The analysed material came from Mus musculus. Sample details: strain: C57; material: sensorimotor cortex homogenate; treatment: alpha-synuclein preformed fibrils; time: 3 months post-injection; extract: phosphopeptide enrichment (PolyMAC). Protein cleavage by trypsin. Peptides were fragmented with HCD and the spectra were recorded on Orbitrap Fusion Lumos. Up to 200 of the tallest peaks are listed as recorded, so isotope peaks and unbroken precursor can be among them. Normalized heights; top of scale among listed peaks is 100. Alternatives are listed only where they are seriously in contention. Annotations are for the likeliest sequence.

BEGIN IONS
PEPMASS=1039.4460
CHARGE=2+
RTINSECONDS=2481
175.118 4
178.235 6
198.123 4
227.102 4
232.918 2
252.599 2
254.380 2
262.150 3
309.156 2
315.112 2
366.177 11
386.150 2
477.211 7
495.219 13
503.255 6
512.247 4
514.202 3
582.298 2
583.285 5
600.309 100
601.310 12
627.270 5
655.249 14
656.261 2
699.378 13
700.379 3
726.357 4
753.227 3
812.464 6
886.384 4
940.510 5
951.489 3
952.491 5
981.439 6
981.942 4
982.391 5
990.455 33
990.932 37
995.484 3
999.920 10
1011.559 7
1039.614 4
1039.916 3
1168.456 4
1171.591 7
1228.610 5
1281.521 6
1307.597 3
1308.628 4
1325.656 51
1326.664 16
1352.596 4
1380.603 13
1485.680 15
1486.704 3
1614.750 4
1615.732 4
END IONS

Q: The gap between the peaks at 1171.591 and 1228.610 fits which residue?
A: Taking the difference yields 57.019, in agreement with glycine (G), residue mass 57.021.

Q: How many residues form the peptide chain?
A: 19 residues.

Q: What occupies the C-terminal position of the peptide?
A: It is arginine (R).

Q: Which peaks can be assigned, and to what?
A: 175.118 (y1) | 262.150 (y2) | 503.255 (y5) | 600.309 (y6) | 699.378 (y7) | 812.464 (y8) | 940.510 (y9) | 1011.559 (y10) | 1171.591 (y11) | 1228.610 (y12) | 1325.656 (y13) | 1485.680 (y14) | 1614.750 (y15) | 753.227 (b6) | 582.298 (y6-H2O) | 583.285 (y6-NH3) | 1308.628 (y13-NH3) | 366.177 (b4-H3PO4) | 495.219 (b5-H3PO4) | 655.249 (b6-H3PO4) | 1168.456 (b11-H3PO4) | 1281.521 (b12-H3PO4) | 1380.603 (b13-H3PO4) | 990.455 (parent-H3PO4²⁺) | 315.112 (C(+57.02)PG internal) | 386.150 (PGC(+57.02)A internal) | 601.310 (y6 isotope) | 700.379 (y7 isotope) | 1326.664 (y13 isotope)

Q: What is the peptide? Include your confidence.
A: (-17.03)-QGS(+79.97)KEC(+57.02)PGC(+57.02)AQLVPGPSSR [secure, 99%]

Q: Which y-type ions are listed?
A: y1, y2, y5, y6, y7, y8, y9, y10, y11, y12, y13, y14 and y15.

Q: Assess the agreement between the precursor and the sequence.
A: Error +0.8 ppm vs. calculated m/z 1039.4452.

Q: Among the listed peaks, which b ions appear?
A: b6.